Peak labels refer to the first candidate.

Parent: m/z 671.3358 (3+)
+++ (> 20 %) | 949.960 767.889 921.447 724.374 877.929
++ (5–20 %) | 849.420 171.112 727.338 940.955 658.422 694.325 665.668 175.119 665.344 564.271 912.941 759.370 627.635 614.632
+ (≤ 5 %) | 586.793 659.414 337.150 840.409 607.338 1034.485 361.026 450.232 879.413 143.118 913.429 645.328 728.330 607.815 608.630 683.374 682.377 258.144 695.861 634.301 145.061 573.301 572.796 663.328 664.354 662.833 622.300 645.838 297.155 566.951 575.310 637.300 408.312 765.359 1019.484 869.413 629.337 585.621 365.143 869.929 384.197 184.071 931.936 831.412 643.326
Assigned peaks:
mz,ion
175.119,y1
450.232,y4
564.271,y5
727.338,y6
840.409,y7
1034.485,y9
645.328,y11^2
695.861,y12^2
724.374,y13^2
767.889,y14^2
849.420,y15^2
877.929,y16^2
585.621,y16^3
921.447,y17^2
614.632,y17^3
949.960,y18^2
171.112,b2
258.144,b3
586.793,b12^2
643.326,b13^2
759.370,y14-17^2
869.413,y16-17^2
912.941,y17-17^2
940.955,y18-18^2
297.155,b4-18
143.118,a2
665.668,p-17^3
145.061,GS internal
365.143,YNS internal
Candidates, best first:
- IGSGYSGTVRGHIYNSTSR (99%)
Elemental formula: C85H134N28O29
Theoretical neutral mass: 2010.9872 Da
Error: -0.8 ppm
Matched intensity: 75%
Bonds covered: 14 of 18
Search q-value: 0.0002
Source protein: E3 ubiquitin-protein ligase MYCBP2 (Mycbp2, Q7TPH6)
Precursor neutral mass: 2010.986 Da

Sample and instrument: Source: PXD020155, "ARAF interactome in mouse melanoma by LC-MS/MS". Sampled organism(s): Mus musculus. Experimental condition: strain: NRAS-mutated mouse melanoma cells; material: cultured melanoma cells; medium: HAM F-12 with 10% fetal bovine serum; extract: anti-ARAF immunoprecipitation, on-bead tryptic digest. The proteins had been digested by trypsin. The peptide ions were fragmented by HCD; the mass spectrometer was Q Exactive HF-X.